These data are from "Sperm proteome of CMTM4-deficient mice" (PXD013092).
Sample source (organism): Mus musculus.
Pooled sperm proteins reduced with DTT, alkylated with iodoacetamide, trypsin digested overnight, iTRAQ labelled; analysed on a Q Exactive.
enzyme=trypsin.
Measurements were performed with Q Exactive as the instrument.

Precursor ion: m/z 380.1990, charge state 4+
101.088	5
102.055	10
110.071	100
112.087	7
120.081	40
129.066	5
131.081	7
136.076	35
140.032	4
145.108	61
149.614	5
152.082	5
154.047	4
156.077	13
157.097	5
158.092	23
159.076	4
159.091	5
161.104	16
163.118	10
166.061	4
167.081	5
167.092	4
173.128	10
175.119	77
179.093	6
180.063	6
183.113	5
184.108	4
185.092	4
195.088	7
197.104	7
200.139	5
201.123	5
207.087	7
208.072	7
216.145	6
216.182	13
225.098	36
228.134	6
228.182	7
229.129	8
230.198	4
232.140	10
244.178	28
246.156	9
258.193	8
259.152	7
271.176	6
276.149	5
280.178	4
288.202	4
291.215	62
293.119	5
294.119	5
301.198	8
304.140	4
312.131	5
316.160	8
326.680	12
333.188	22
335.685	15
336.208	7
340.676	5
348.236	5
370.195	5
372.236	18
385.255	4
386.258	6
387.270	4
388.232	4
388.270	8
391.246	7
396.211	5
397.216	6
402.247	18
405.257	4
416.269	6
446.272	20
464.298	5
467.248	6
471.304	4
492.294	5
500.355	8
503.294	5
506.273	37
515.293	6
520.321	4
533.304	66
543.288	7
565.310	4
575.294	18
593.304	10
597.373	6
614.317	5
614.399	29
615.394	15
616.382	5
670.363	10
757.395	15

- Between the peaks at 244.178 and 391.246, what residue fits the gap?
  The step is 147.068; phenylalanine (F) has residue mass 147.068 and matches it.

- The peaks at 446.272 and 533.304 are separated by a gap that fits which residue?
  Between the peaks lies a gap of 87.032, matching serine (S), for which the residue mass is 87.032.

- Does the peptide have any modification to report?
  Yes, the peptide carries an iTRAQ 4-plex tag on the N-terminus.

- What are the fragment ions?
  110.071 = immonium H | 175.119 = y1 | 533.304 = y5 | 145.108 = intact tag | 120.081 = immonium F | 506.273 = b3 | 225.098 = internal-SH | 244.178 = b1 | 158.092 = y1-NH3 | 333.188 = y3 | 446.272 = y4 | 575.294 = b4-H2O | 335.685 = y6²⁺ | 757.395 = y7 | 216.182 = a1 | 326.680 = y6-H2O²⁺ | 593.304 = b4 | 670.363 = y6 | 173.128 = internal-SI-CO | 246.156 = y2 | 229.129 = y2-NH3 | 316.160 = y3-NH3 | 207.087 = internal-SH-H2O | 197.104 = internal-SH-CO | 391.246 = b2 | 112.087 = immonium R-NH3 | 131.081 = internal-SA-CO | 515.293 = y5-H2O | 201.123 = internal-SI | 183.113 = internal-SI-H2O | 312.131 = internal-SHS | 370.195 = y7-H2O²⁺ | 167.081 = internal-PS-H2O | 294.119 = internal-SHS-H2O | 157.097 = internal-PS-CO | 185.092 = internal-PS | 159.076 = internal-SA | 565.310 = a4

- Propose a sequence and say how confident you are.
  (itraq4)-VFDSAPSHSISAR
ID confidence: secure, 99%